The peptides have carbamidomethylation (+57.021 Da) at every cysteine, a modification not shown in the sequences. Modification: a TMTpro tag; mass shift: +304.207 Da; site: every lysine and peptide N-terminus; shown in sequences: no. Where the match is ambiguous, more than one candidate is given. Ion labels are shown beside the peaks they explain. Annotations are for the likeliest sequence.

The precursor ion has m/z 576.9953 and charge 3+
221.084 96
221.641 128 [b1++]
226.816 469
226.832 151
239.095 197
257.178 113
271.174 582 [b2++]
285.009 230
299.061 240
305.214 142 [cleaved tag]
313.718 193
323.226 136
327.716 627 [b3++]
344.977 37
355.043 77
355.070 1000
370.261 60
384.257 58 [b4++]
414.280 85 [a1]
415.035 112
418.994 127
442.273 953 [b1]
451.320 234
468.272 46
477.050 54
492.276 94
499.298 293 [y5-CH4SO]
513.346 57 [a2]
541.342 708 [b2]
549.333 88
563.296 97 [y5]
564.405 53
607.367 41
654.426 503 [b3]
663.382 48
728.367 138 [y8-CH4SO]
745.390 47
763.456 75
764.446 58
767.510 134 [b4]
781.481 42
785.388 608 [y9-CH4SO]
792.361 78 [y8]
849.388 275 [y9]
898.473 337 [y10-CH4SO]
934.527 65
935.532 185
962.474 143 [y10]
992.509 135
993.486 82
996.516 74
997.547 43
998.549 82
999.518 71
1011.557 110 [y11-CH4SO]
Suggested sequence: HVLIIGGGDGAM[+15.9949]LR
Confidence: very strong
Mods: oxidation on M12
Chemical formula: C69[13C]7H130N20[15N]2O21S
Calculated mass: 1727.9677 Da
Intensity explained: 56%
Bonds covered: 7 of 13
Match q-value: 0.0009
Observed mass: 1727.964 Da
Order not fixed by the main ion series: G7-D9, G10-R14

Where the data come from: The sample was digested using trypsin. Instrument: Orbitrap Fusion Lumos.